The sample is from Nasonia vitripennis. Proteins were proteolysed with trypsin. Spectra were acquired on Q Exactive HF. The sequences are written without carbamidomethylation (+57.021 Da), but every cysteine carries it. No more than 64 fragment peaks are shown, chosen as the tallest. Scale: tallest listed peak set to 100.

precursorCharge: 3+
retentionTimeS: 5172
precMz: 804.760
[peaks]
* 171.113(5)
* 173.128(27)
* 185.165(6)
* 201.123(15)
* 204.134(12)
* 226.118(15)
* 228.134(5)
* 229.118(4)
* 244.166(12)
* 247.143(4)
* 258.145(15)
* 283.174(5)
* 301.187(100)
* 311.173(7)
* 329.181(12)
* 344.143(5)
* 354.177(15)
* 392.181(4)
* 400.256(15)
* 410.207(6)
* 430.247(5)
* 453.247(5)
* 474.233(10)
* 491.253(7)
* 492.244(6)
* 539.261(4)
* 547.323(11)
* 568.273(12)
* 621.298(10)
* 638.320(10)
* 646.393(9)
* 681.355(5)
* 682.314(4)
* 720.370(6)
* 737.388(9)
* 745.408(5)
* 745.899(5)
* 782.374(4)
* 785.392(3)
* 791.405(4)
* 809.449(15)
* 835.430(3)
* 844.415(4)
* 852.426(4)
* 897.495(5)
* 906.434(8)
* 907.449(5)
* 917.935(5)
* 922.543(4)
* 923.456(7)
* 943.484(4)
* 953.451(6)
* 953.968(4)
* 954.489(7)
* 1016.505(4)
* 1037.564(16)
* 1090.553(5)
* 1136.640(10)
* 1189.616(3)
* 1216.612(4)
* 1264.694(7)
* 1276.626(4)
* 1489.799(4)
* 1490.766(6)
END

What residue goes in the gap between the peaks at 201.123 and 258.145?
They sit 57.022 apart, and that matches glycine (G) (residue mass 57.021).

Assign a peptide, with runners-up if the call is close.
SLGAYFVANPQQVDLYVFVPGK [99%]

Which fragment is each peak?
int. LG = 171.113 | a2 = 173.128 | b2 = 201.123 | y2 = 204.134 | int. PQ = 226.118 | int. QV = 228.134 | int. DL = 229.118 | int. FV = 247.143 | b3 = 258.145 | y3-H2O = 283.174 | y3 = 301.187 | b4-H2O = 311.173 | b4 = 329.181 | int. PQQ = 354.177 | int. DLY = 392.181 | y4 = 400.256 | int. YFV = 410.207 | int. PQQV = 453.247 | b5-H2O = 474.233 | int. VDLY = 491.253 | b5 = 492.244 | y5 = 547.323 | int. PQQVD = 568.273 | b6-H2O = 621.298 | y6 = 646.393 | int. PQQVDL = 681.355 | b7-H2O = 720.370 | y13++ = 745.408 | b8-H2O = 791.405 | y7 = 809.449 | b9-NH3 = 906.434 | y8 = 922.543 | b9 = 923.456 | y9 = 1037.564 | y10 = 1136.640 | y11 = 1264.694 | b12 = 1276.626 | y13 = 1489.799

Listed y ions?
y2, y3, y4, y5, y6, y7, y8, y9, y10, y11 and y13.